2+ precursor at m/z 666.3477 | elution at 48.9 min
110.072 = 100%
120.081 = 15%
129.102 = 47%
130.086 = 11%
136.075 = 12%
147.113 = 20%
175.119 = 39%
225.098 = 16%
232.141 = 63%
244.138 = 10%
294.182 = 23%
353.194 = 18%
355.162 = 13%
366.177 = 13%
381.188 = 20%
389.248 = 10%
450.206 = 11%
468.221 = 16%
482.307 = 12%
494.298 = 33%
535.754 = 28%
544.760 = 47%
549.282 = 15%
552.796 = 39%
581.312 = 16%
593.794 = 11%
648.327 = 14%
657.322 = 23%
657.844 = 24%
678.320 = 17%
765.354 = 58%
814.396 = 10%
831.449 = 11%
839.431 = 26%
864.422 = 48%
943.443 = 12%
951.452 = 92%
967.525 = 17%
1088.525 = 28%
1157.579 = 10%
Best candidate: SRQEALEETLR (90%)
Mods: none
Chemical formula: C54H94N18O21
Share of listed intensity explained: 12%
Backbone bonds with an ion: 5 of 10
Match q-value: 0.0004
Organism: Homo sapiens
Observed mass: 1330.681 Da
Ion assignments: {"y_1+": 175.119, "b_2+": 244.138, "y_3+": 389.248, "precursor-NH3++": 657.844, "b_7+": 814.396, "y_7+": 831.449, "b_8+": 943.443, "b_10+": 1157.579}

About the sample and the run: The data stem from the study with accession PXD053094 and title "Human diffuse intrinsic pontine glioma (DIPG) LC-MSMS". Sample origin: Homo sapiens. Recorded for this sample: material: anti-Flag immunoprecipitate from whole-cell lysate; extract: Flag affinity pull-down, SDS-PAGE gel bands. Protein digestion was performed with trypsin. Acquired on Q Exactive HF with HCD.